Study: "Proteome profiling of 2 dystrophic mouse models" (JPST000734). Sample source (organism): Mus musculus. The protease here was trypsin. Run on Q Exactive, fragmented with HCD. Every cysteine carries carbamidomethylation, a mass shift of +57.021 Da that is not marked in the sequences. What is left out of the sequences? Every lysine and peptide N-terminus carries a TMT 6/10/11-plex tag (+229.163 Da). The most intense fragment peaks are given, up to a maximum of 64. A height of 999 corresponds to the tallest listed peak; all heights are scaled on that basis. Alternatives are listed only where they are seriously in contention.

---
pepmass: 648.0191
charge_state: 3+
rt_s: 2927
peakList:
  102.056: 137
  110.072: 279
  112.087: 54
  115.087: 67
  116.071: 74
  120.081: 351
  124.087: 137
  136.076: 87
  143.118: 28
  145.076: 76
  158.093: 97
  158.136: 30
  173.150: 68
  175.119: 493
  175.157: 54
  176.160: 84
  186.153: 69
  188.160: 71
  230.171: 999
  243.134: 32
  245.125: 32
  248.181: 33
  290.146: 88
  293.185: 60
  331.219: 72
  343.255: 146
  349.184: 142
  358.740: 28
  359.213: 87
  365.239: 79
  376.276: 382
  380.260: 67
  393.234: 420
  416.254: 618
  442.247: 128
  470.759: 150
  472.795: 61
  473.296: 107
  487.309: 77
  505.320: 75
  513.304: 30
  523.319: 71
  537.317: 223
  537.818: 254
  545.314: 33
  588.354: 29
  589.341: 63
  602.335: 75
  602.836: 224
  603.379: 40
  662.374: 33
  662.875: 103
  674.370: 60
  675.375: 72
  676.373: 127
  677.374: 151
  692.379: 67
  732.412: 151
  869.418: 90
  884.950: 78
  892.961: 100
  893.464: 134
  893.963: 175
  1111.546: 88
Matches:
#1 EKDIEMFLESSR, probability 99%
PTMs: only the fixed ones
Molecular formula: C79[13C]8H142N18[15N]2O27S
Calculated monoisotopic mass: 1941.0283 Da
Precursor mass error: +3.7 ppm
Backbone bonds with an ion: 9 of 11
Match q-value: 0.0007
Source protein: Striatin-interacting protein 1 (Strip1, Q8C079)
Organism: Mus musculus
Order not shown by the fragments: L8-E9
Ion assignments: 102.056 = immonium E, 112.087 = immonium R-NH3, 120.081 = immonium F, 158.093 = y1-NH3, 175.119 = y1, 230.171 = intact tag, 245.125 = y2-NH3, 331.219 = a1, 349.184 = y3, 358.740 = b2++, 359.213 = b1, 416.254 = b3++, 472.795 = b4++, 537.317 = b5++, 537.818 = b5++ 13C, 602.836 = b6++, 676.373 = b7++, 869.418 = y7, 1111.546 = y9